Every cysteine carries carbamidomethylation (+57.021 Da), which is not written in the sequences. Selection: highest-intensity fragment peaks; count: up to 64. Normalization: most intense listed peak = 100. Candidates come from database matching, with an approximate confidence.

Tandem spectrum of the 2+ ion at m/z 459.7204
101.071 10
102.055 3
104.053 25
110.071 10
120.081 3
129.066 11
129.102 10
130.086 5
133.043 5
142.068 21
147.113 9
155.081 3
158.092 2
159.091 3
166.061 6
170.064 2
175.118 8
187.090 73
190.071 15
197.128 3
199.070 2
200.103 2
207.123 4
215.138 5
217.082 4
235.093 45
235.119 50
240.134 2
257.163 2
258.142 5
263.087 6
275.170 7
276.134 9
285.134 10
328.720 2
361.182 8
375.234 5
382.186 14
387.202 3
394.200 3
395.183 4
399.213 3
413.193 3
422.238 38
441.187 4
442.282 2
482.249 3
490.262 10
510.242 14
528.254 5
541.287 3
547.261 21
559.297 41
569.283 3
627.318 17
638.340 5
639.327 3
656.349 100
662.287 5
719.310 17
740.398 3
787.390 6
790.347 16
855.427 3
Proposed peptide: MMPHFQK
Match probability: 0.99
Modified residues: none
Formula: C41H63N11O9S2
Precursor mass error: +1.2 ppm
Share of listed intensity explained: 58%
Bond coverage: 6 of 6
Neutral mass: 917.426 Da
Residues the ladder does not order: none
Fragment matches: 101.071 = immonium Q | 104.053 = immonium M | 110.071 = immonium H | 120.081 = immonium F | 129.102 = y1-18 | 130.086 = y1-17 | 147.113 = y1 | 207.123 = internal PH-28 | 235.093 = a2 | 235.119 = internal PH | 258.142 = y2-17 | 263.087 = b2 | 275.170 = y2 | 276.134 = internal FQ | 285.134 = internal HF | 382.186 = internal PHF | 394.200 = y6^2 | 413.193 = internal HFQ | 422.238 = y3 | 510.242 = internal PHFQ | 541.287 = y4-18 | 559.297 = y4 | 639.327 = y5-17 | 656.349 = y5 | 787.390 = y6

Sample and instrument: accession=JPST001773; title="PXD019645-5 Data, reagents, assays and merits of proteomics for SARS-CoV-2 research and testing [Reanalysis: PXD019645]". The protease used was trypsin. Instrument used: Orbitrap Fusion Lumos.